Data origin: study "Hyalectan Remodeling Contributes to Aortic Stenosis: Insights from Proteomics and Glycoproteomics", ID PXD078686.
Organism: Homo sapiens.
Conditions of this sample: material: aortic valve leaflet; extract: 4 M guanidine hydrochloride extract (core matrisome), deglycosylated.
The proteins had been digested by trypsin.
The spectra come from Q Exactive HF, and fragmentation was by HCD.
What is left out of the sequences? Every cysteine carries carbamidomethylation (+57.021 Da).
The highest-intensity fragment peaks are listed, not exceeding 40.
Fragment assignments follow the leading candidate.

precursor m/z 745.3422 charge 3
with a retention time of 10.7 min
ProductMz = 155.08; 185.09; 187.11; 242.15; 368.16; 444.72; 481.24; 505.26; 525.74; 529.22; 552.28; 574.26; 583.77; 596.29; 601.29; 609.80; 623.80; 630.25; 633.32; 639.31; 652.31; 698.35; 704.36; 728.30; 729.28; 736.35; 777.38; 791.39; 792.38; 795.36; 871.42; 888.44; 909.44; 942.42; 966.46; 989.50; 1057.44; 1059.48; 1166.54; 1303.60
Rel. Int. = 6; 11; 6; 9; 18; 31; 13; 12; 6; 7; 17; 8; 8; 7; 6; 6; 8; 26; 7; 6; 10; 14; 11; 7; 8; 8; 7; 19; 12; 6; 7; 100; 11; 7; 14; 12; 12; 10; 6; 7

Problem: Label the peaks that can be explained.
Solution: {"505.26": "y_4", "633.32": "y_5 +Q", "704.36": "y_6 +A", "791.39": "y_7 +S", "888.44": "y_8 +P", "444.72": "y_8^2", "989.50": "y_9 +T", "368.16": "b_3 +TEH", "481.24": "b_4 +L", "552.28": "b_5 +A", "639.31": "b_6 +S", "942.42": "b_9 +SSE", "1057.44": "b_10 +D", "529.22": "b_10^2", "871.42": "y_8-NH3", "795.36": "b_8-H2O", "185.09": "internal PS"}

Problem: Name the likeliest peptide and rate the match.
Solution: TEHLASSSEDSTTPSAQTQEK (99%)

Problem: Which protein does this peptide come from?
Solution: Kininogen-1 (KNG1, P01042), residues 521 to 541.

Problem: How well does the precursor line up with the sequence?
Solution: By calculation the m/z is 745.3400, which means an error of +2.9 ppm.

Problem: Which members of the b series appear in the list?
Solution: b3, b4, b5, b6, b9 and b10.